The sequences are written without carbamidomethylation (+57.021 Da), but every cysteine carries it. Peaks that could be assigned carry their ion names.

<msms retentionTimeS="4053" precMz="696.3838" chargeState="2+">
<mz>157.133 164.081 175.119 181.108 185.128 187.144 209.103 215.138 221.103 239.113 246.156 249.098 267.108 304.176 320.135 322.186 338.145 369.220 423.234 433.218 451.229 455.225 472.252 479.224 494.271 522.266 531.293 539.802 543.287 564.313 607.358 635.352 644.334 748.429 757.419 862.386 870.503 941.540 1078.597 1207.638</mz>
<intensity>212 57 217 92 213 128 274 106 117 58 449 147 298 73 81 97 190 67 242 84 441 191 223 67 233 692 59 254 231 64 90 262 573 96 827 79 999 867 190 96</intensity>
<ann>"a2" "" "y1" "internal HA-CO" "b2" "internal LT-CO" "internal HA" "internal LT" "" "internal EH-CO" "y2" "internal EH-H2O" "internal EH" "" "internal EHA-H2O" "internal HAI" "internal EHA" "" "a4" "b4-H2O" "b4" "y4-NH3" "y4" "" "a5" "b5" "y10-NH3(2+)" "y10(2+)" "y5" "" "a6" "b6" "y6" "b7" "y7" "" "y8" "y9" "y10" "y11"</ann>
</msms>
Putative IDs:
1) ALEHAILTAPEAR: 99%
Formula: C61H102N18O19; Theoretical neutral mass: 1390.7569 Da; Intensity explained: 95%; Bond coverage: 10 of 12; From protein: S-methyl-5'-thioadenosine phosphorylase (mtaP, Q5LNZ2); Species: Ruegeria pomeroyi

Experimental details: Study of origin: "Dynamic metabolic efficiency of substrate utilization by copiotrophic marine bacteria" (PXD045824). The study covers Alteromonas macleodii and Ruegeria pomeroyi DSS-3. Recorded for this sample: strain: DSS-3; material: cells; medium: acetate. Digestion of the proteins employed trypsin. For these measurements the instrument was Orbitrap Fusion.